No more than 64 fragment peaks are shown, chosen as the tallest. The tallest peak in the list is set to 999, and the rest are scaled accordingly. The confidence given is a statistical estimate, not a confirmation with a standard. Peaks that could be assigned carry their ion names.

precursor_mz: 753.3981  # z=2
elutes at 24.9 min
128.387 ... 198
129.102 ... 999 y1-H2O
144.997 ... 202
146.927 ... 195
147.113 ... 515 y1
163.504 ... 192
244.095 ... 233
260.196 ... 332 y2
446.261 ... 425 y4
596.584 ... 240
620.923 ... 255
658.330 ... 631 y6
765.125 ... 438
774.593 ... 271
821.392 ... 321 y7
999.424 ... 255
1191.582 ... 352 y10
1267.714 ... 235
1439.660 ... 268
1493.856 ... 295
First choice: KSVLEQYPDGELK - 99%
Monoisotopic mass: 1504.7773 Da
Error: +2.9 ppm
Matched intensity: 52%
Bonds covered: 6 of 12
Source protein: Pyridine nucleotide-disulfide oxidoreductase (HMP0721_2297, E6MJW2)
Location: 401-413
Precursor neutral mass: 1504.782 Da
Residues whose order the peaks leave open: K1-V3, L4-Q6, P8-D9, G10-E11

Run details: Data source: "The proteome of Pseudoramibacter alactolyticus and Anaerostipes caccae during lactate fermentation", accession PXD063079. Species in the dataset: Anaerostipes caccae and Pseudoramibacter alactolyticus. The sample: material: cells; time: mid-exponential phase. Protein digestion was performed with trypsin. Instrument and fragmentation method: Q Exactive, HCD.